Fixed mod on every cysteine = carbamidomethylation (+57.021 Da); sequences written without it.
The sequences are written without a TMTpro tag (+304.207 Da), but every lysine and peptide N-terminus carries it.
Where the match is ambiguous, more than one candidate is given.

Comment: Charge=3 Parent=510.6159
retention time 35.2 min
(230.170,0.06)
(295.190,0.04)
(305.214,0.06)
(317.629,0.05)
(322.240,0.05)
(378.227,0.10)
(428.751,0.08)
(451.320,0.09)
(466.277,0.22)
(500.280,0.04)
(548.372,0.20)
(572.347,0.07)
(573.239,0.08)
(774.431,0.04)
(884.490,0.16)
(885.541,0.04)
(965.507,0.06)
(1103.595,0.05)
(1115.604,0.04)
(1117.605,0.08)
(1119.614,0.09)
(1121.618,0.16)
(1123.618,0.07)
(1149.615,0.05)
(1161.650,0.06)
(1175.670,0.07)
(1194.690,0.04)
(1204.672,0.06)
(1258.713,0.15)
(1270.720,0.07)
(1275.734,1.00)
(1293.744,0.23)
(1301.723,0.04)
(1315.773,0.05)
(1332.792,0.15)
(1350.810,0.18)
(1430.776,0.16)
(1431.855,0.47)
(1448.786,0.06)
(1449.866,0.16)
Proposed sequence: RQPS(ph)EPK, probability 0.90
Modified residues: phosphorylation on S4; Chemical formula: C51[13C]14H111N14[15N]4O21P; Theoretical neutral mass: 1528.8260 Da; Share of listed intensity explained: 14%; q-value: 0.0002; Protein: Ras-related protein Rab-22A (Rab22a, P35285); Residues: 184-190; Organism: Mus musculus; Observed mass: 1528.826 Da; Residues the ladder does not order: R1-Q2, P3-E5
Assignments: b2^2 295.190, cleaved tag 305.214, b4-98^2 378.227, y1 451.320, y2 548.372, b2-17 572.347, b5-98 884.490

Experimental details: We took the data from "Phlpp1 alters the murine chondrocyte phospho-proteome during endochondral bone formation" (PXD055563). This sample is of Mus musculus origin. Sample details: material: chondrocytes; extract: phosphopeptide enriched (Fe-NTA); fraction: 08. Digestion of the proteins employed trypsin. MS instrument: Orbitrap Fusion Lumos.